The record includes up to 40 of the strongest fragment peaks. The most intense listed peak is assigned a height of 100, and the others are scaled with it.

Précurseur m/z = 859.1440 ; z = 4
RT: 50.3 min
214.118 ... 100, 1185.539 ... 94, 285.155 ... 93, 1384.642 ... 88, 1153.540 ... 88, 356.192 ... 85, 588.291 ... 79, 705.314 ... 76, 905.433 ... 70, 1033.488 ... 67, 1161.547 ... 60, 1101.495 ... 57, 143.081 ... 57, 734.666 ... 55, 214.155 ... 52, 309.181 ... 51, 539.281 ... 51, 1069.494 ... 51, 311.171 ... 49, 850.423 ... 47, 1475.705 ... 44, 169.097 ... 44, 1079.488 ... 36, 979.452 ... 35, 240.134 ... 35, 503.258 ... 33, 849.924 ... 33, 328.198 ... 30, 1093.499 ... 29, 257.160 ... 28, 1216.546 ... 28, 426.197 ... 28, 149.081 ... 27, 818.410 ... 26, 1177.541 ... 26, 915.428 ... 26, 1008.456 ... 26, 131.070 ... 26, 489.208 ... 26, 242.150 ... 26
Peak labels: 214.12 = b3; 1185.54 = y22^2+; 285.16 = b4; 1384.64 = y13; 1153.54 = y22-64^2+; 356.19 = b5; 588.29 = y6; 1101.50 = y20^2+; 143.08 = b2; 734.67 = y20^3+; 1069.49 = y20-64^2+; 169.10 = internal PA; 1079.49 = y10; 979.45 = y18^2+; 328.20 = a5; 257.16 = a4; 1216.55 = y11; 915.43 = b12-18; 1008.46 = y9
Candidate sequences:
* AAAAAAGGGYTAMPAPM[+15.9949]SVYSHPAHAEQYPGGMAR (confidence 85%)
* anything else (confidence 15%)
Mods: oxidation on M17; Calculated monoisotopic mass: 3432.5438 Da; Bond coverage: 12 of 34; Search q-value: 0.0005; Precursor neutral mass: 3432.547 Da
Likely also present: QISNLQQSISDAEQR, 2+, precursor 858.93. Ions: 242.15 = b2; 503.26 = y4; 705.31 = y6; 905.43 = y8; 1033.49 = y9; 1161.55 = y10; 1475.71 = y13

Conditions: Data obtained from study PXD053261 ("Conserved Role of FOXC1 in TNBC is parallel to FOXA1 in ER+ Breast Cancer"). The sample analysed here came from Homo sapiens. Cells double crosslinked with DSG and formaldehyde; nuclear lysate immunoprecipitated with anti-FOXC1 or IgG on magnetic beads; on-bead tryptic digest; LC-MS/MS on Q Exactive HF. Conditions of this sample: strain: BT-549; material: cells (chromatin lysate); health: triple-negative breast cancer; medium: RPMI 1640 with 10% FBS; treatment: anti-FOXC1 pull-down; extract: RIME immunoprecipitation, on-bead tryptic digest. Proteins were digested with trypsin. The peptide ions were fragmented by HCD; the mass spectrometer was Q Exactive HF.